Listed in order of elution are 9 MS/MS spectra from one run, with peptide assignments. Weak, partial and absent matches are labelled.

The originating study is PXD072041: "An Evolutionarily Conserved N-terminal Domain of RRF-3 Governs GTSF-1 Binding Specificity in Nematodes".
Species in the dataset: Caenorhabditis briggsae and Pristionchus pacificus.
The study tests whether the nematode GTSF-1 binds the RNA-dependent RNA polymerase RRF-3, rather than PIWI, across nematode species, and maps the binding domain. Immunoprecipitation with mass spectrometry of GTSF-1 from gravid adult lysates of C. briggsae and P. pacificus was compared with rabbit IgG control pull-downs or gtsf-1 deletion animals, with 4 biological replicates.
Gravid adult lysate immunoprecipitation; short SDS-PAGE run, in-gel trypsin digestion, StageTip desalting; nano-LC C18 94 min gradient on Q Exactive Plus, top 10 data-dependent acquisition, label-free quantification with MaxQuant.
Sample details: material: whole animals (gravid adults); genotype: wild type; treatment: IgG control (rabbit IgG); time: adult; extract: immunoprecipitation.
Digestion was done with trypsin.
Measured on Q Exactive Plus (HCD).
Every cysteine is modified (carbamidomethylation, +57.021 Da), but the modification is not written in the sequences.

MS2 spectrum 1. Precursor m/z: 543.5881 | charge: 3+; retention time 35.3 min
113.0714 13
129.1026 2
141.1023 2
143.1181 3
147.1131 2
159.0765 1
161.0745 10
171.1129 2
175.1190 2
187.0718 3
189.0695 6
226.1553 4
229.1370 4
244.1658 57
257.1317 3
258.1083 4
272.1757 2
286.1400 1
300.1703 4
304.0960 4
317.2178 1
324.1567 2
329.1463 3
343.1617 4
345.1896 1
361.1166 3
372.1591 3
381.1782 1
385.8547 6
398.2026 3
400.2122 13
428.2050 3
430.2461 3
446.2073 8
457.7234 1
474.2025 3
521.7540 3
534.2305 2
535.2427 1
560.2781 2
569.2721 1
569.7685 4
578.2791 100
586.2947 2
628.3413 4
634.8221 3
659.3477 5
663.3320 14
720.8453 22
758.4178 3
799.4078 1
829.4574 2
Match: GMDGLP(+15.99)GADGRP(+15.99)GAP(+15.99)GR
Conf.: leaning, 75%
Ion assignments: 578.28 = y12(2+); 720.85 = y15(2+); 663.33 = y14(2+); 400.21 = y8(2+); 161.07 = a2; 446.21 = a5; 189.07 = b2; 569.77 = y12-NH3(2+); 304.10 = b3; 521.75 = y11(2+); 474.20 = b5; 634.82 = y13(2+); 143.12 = int GL-CO; 187.07 = int AD; 361.12 = b4; 175.12 = y1; 586.29 = y6; 171.11 = int GL; 345.19 = y3; 286.14 = int DGL; 569.27 = y6-NH3; 159.08 = int AD-CO; 457.72 = y9(2+)

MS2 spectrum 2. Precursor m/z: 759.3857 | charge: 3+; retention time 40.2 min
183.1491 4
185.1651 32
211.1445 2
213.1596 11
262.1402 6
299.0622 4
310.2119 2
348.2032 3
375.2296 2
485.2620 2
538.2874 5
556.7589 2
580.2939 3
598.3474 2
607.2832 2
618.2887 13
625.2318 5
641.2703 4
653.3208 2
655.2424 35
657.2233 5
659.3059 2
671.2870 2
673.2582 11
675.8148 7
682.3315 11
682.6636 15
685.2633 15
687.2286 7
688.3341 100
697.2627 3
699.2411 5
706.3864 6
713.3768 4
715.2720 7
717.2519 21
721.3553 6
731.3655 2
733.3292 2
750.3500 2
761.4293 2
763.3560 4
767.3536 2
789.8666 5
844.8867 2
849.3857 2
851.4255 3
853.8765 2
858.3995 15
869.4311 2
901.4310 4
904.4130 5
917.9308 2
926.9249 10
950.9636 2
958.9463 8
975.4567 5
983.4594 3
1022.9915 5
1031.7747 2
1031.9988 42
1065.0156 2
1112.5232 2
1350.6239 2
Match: IVPLHHLDHTHAHNDYLDK isolated at M+1
Conf.: confident, 99%
Ion assignments: 688.33 = y17(3+); 1032.00 = y17(2+); 185.17 = a2; 858.40 = y14(2+); 213.16 = b2; 926.92 = y15(2+); 675.81 = y11(2+); 262.14 = y2; 721.36 = y18(3+); 538.29 = y4; 789.87 = y13(2+); 1022.99 = y17-H2O(2+); 904.41 = y7; 975.46 = y8; 713.38 = int PLHHLD; 348.20 = int PLH; 983.46 = y16(2+); 607.28 = y10(2+); 556.76 = y9(2+); 310.21 = b3; 1112.52 = y9; 1065.02 = b18(2+); 917.93 = y15-H2O(2+); 733.33 = y12(2+); 1350.62 = y11; 950.96 = b16(2+); 598.35 = int PLHHL; 869.43 = b15(2+); 653.32 = y5; 849.39 = y14-H2O(2+); 375.23 = y3; 485.26 = int PLHH; 767.35 = y6

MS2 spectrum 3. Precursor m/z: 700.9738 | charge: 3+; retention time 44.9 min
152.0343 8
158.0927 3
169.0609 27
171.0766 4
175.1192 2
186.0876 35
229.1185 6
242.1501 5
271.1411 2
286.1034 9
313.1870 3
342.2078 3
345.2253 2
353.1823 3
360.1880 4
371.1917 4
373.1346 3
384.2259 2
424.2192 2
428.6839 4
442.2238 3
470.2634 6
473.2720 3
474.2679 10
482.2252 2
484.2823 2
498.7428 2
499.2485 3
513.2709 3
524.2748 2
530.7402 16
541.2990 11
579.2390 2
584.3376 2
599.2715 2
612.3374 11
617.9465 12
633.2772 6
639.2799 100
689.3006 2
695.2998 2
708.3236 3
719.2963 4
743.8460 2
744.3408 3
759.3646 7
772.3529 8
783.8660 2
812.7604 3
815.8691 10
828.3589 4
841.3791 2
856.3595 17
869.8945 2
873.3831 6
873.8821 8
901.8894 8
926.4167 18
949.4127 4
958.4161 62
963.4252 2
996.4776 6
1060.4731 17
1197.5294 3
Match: GQP(+15.99)GDSGAFAHPGM(+15.99)P(+15.99)GDEGLR
Conf.: leaning, 65%
Competing matches: GQP(+15.99)GDSGAFAHP(+15.99)GMP(+15.99)GDEGLR [doubtful, 10%]
Ion assignments (best match): 639.28 = y19(3+); 958.42 = y19(2+); 186.09 = b2; 169.06 = b2-NH3; 926.42 = y19-CH4SO(2+); 1060.47 = y10; 530.74 = y10(2+); 474.27 = y4; 815.87 = y16(2+); 286.10 = int P(+15.99)GD; 772.35 = y15(2+); 901.89 = y18(2+); 873.88 = y17(2+) 13C; 759.36 = y7; 996.48 = y10-CH4SO; 873.38 = y17(2+); 949.41 = y19-H2O(2+); 171.08 = int P(+15.99)G; 719.30 = b15-H2O(2+); 708.32 = y13(2+); 373.13 = int P(+15.99)GDS; 744.34 = y14(2+) 13C; 158.09 = a2; 1197.53 = y11; 599.27 = y11(2+); 175.12 = y1; 743.85 = y14(2+); 498.74 = y10-CH4SO(2+); 869.89 = y18-CH4SO(2+); 345.23 = y3; 783.87 = y16-CH4SO(2+); 695.30 = p-NH3(3+); 841.38 = y17-CH4SO(2+); 271.14 = a3; 963.43 = y9

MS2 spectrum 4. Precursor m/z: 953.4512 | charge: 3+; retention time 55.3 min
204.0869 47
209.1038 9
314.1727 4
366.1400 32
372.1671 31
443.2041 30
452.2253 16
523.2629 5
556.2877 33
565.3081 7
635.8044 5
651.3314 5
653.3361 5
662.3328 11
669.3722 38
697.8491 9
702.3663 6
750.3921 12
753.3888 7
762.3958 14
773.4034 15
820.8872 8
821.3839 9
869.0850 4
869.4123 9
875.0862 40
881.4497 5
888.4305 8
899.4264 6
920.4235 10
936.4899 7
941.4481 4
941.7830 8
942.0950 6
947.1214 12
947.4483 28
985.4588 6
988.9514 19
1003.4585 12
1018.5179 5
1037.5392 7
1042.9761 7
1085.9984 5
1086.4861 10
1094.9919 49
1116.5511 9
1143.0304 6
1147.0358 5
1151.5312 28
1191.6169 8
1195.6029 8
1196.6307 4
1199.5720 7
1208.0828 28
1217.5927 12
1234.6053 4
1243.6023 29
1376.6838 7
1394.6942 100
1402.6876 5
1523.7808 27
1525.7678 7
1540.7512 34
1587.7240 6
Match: YAHAILPDHHDANGQTIDDAHIGYGR isolated at M+1
Conf.: confident, 99%
Ion assignments: 1094.99 = y20(2+); 875.09 = y24(3+); 669.37 = b6; 556.29 = b5; 372.17 = b3; 443.20 = b4; 1243.60 = y23(2+); 947.45 = p-NH3(3+); 1208.08 = y22(2+); 1151.53 = y21(2+); 988.95 = y18(2+); 452.23 = y4; 773.40 = y7; 947.12 = p-H2O(3+); 1217.59 = y11; 1003.46 = y9; 1086.49 = y20-NH3(2+); 920.42 = y17(2+); 209.10 = int AH; 1116.55 = y10; 821.38 = b15(2+) 13C; 888.43 = y8; 820.89 = b15(2+); 565.31 = y5; 1199.57 = y11-H2O; 1042.98 = b19(2+); 702.37 = y6; 985.46 = b18(2+); 1143.03 = y21-NH3(2+); 881.45 = b8; 1147.04 = b21(2+); 1086.00 = y20-H2O(2+); 635.80 = b11(2+); 1402.69 = y13; 1018.52 = b9; 1234.61 = y23-H2O(2+)

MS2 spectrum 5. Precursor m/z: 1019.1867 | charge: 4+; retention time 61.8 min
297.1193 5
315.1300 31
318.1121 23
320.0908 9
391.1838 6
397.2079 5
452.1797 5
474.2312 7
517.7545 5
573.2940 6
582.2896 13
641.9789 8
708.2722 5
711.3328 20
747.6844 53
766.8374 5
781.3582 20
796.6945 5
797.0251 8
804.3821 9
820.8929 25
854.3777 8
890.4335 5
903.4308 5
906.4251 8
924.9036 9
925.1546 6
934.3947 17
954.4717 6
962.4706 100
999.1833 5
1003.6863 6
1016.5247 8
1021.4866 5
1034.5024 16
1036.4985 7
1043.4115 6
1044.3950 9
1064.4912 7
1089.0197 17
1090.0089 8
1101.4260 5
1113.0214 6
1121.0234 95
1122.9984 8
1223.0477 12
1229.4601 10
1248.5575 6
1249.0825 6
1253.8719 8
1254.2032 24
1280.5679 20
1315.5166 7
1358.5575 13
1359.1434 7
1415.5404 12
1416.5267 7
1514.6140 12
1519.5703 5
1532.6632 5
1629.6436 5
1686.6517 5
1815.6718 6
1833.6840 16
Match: unidentified

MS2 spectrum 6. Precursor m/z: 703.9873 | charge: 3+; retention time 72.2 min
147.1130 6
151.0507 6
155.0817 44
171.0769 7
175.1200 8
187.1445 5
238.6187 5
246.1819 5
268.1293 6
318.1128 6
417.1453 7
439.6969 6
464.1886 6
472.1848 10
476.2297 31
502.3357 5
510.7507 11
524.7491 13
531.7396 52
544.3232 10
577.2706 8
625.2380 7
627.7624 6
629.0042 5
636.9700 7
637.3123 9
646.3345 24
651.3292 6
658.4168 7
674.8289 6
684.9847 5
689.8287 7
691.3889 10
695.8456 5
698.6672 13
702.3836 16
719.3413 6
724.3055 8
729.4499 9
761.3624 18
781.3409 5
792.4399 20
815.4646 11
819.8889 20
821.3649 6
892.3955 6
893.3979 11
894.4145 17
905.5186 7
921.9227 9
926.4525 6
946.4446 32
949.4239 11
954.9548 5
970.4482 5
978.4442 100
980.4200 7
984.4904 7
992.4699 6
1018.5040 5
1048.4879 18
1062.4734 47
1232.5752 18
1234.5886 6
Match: GPP(+15.99)GM(+15.99)P(+15.99)GHVGLP(+15.99)GMDGLP(+15.99)GMR
Conf.: leaning, 65%
Competing matches: GPP(+15.99)GM(+15.99)P(+15.99)GHVGLP(+15.99)GMDGLPGM(+15.99)R [doubtful, 10%]
Ion assignments (best match): 978.44 = y19(2+); 531.74 = y10(2+); 1062.47 = y10; 155.08 = b2; 946.44 = y19-CH4SO(2+); 476.23 = y4; 646.33 = y6; 819.89 = y16(2+); 1048.49 = b11; 1232.58 = y12; 761.36 = y7; 524.75 = b11(2+); 949.42 = y9; 472.18 = b5; 921.92 = y18(2+); 175.12 = y1; 984.49 = b11-CH4SO; 417.15 = int P(+15.99)GMD; 171.08 = int P(+15.99)G; 625.24 = int P(+15.99)GM(+15.99)P(+15.99)GH; 892.40 = y8; 439.70 = b9(2+); 268.13 = b3; 318.11 = int P(+15.99)GM(+15.99); 684.98 = y20(3+); 238.62 = y4(2+)

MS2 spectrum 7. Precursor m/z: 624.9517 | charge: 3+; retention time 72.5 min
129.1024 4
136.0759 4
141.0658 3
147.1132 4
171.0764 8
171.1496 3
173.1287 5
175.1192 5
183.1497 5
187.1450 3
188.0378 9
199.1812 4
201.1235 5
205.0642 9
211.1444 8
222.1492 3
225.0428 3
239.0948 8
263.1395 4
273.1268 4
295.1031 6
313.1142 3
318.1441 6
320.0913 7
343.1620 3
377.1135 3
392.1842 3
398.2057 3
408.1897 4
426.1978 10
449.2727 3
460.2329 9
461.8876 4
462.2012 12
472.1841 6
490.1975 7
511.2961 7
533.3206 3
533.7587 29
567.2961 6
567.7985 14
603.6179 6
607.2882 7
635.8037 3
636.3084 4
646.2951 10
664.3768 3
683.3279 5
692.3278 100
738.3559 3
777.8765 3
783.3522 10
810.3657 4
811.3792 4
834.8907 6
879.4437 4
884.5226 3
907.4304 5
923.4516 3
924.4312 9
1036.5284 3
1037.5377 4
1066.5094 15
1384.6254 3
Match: GM(+15.99)DGLP(+15.99)GFP(+15.99)GLHGEPGMR
Conf.: leaning, 75%
Ion assignments: 692.33 = y13(2+); 533.76 = y10(2+); 1066.51 = y10; 462.20 = a5; 783.35 = y7; 646.30 = y6; 426.20 = b5-CH4SO; 460.23 = y4; 205.06 = b2; 171.08 = int P(+15.99)G; 490.20 = b5; 320.09 = b3; 607.29 = y11(2+); 603.62 = p-CH4SO(3+); 834.89 = y16(2+); 318.14 = int P(+15.99)GF; 472.18 = b5-H2O; 683.33 = y13-H2O(2+); 175.12 = y1; 636.31 = y12(2+) 13C; 313.11 = b4-CH4SO; 141.07 = b2-CH4SO; 635.80 = y12(2+); 377.11 = b4; 392.18 = y7(2+)

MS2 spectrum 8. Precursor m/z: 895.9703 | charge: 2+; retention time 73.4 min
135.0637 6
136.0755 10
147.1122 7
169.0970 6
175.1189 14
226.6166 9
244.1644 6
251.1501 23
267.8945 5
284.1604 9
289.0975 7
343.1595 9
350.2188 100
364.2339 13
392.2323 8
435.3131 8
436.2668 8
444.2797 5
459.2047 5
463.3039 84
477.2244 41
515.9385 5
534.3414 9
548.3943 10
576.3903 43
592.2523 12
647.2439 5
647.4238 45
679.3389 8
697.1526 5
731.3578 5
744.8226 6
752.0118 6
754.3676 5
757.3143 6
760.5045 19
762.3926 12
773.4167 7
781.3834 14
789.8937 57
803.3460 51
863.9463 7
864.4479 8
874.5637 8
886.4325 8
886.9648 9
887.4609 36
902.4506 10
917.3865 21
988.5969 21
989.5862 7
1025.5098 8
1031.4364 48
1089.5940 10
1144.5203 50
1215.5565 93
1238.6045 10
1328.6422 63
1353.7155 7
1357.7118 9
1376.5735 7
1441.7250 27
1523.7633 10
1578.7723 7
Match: VIHLIALNNPNN(+0.98)GNMR
Conf.: confident, 99%
Ion assignments: 350.22 = b3; 1215.56 = y11; 463.30 = b4; 1328.64 = y12; 789.89 = y14(2+); 803.35 = y7; 1144.52 = y10; 1031.44 = y9; 647.42 = b6; 576.39 = b5; 477.22 = y4; 887.46 = p-NH3(2+); 1441.73 = y13; 251.15 = int IH; 988.60 = b9; 917.39 = y8; 760.50 = b7; 781.38 = y14-NH3(2+); 175.12 = y1; 364.23 = int IHL; 592.25 = y5; 548.39 = a5; 886.96 = p-H2O(2+); 874.56 = b8; 1578.77 = y14; 1353.72 = b13-H2O; 459.20 = y8(2+)

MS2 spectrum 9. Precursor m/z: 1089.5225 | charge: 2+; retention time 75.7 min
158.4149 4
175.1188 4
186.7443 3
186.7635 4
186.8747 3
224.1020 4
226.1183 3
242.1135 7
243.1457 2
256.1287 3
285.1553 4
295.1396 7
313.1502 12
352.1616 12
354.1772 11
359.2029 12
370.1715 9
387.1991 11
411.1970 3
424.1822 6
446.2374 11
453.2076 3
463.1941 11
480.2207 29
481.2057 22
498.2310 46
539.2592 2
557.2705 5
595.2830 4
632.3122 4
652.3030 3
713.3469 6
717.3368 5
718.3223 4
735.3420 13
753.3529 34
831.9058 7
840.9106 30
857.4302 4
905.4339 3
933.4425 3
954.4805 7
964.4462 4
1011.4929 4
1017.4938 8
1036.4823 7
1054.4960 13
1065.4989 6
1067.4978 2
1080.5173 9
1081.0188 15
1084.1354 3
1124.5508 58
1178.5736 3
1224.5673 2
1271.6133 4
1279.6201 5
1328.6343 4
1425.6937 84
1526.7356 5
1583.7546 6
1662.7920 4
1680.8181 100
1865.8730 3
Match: SGPAGQPGTPGFP(+15.99)GPPGAWSPSR
Conf.: fairly confident, 90%
Ion assignments: 1680.82 = y17; 1425.69 = y14; 1124.55 = y11; 498.23 = b6; 753.35 = b9; 840.91 = y17(2+); 480.22 = b6-H2O; 481.21 = b6-NH3; 1081.02 = p-NH3(2+); 1054.50 = b12; 735.34 = b9-H2O; 352.16 = b5-H2O; 313.15 = b4; 359.20 = y3; 446.24 = y4; 354.18 = int PAGQ; 1080.52 = p-H2O(2+); 370.17 = b5; 1017.49 = y21(2+); 1036.48 = b12-H2O; 242.11 = b3; 954.48 = y9; 295.14 = b4-H2O; 831.91 = y17-H2O(2+); 713.35 = y14(2+); 1583.75 = y16; 557.27 = int PGTPGF; 1526.74 = y15; 285.16 = a4; 1328.63 = y13; 632.31 = y5; 1271.61 = y12; 1662.79 = y17-H2O; 175.12 = y1; 224.10 = b3-H2O; 595.28 = b7; 1011.49 = y10; 857.43 = y8; 652.30 = b8; 1865.87 = y19; 933.44 = y19(2+); 226.12 = int QP; 256.13 = int PGT; 1224.57 = b14